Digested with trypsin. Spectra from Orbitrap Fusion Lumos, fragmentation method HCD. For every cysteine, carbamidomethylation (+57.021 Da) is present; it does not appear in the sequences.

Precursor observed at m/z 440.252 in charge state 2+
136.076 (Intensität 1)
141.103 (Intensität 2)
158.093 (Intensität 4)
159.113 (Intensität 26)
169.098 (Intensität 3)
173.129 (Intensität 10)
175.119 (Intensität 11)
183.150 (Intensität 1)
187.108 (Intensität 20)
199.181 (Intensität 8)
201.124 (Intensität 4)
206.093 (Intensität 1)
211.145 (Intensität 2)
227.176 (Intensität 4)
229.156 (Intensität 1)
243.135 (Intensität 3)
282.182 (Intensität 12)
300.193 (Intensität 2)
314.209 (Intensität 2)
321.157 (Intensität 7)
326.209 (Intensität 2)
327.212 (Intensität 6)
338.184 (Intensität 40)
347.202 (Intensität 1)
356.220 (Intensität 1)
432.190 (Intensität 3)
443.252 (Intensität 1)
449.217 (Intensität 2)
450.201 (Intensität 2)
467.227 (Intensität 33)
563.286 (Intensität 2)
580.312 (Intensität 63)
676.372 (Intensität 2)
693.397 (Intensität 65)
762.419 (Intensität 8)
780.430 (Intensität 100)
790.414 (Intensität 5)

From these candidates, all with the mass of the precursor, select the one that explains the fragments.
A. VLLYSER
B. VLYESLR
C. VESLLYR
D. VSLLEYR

D. How many b and y ions match? 2 for A, 2 for B, 3 for C and 9 for D.

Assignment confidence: 99%
Marked peaks: 136.076: Imm-Y, 158.093: y(1)-NH3, 159.113: a(2), 169.098: b(2)-H2O, 173.129: internal SL-CO, 175.119: y(1), 187.108: b(2), 199.181: internal LL-CO, 201.124: internal SL, 227.176: internal LL, 243.135: internal LE, 282.182: b(3)-H2O, 300.193: b(3), 314.209: internal SLL, 321.157: y(2)-NH3, 338.184: y(2), 347.202: y(5)^2, 356.220: internal LLE, 443.252: internal SLLE, 449.217: y(3)-H2O, 450.201: y(3)-NH3, 467.227: y(3), 563.286: y(4)-NH3, 580.312: y(4), 676.372: y(5)-NH3, 693.397: y(5), 762.419: y(6)-H2O, 780.430: y(6)